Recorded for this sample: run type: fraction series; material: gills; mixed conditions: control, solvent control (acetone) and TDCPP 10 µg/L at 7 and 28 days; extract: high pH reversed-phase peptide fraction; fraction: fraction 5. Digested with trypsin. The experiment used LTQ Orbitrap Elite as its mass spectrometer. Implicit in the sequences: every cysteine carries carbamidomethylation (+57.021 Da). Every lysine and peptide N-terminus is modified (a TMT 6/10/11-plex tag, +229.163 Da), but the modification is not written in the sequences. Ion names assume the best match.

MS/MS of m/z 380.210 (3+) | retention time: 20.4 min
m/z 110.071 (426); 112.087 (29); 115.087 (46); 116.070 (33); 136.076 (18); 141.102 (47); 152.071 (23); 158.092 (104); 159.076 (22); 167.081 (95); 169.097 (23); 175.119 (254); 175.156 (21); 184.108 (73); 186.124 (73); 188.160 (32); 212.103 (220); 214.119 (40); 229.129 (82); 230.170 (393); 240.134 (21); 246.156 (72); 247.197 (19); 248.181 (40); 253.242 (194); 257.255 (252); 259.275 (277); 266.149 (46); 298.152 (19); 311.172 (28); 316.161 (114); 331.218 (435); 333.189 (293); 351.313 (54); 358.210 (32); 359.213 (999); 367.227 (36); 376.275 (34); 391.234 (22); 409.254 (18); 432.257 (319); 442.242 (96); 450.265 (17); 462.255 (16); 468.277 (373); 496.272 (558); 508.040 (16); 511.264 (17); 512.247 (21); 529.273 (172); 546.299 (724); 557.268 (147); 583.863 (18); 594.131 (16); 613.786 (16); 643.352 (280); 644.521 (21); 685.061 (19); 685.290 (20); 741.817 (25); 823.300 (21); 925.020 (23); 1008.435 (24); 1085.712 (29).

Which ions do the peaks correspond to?
110.07 [imm. H]; 112.09 [imm. R-NH3]; 158.09 [y1-NH3]; 159.08 [internal-SA]; 175.12 [y1]; 184.11 [internal-PN-CO]; 186.12 [internal-NV-CO]; 212.10 [internal-PN]; 214.12 [internal-NV]; 229.13 [y2-NH3]; 230.17 [intact tag]; 246.16 [y2]; 311.17 [internal-PNV]; 316.16 [y3-NH3]; 331.22 [a1]; 333.19 [y3]; 359.21 [b1]; 432.26 [y4]; 468.28 [a2]; 496.27 [b2]; 529.27 [y5-NH3]; 546.30 [y5]; 643.35 [y6]

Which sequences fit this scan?
EHPNVSAR
How sure: 99%
Other possibilities: none close

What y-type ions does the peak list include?
y1, y2, y3, y4, y5 and y6.

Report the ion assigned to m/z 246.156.
The peak at m/z 246.156 belongs to y2, i.e. the last 2 residues (AR), charge 1+.

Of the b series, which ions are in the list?
b1 and b2.

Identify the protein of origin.
RNA helicase (AM593_04295, A0A3L5TU64), residues 115 to 122; it is shared, with other genes numbering 2.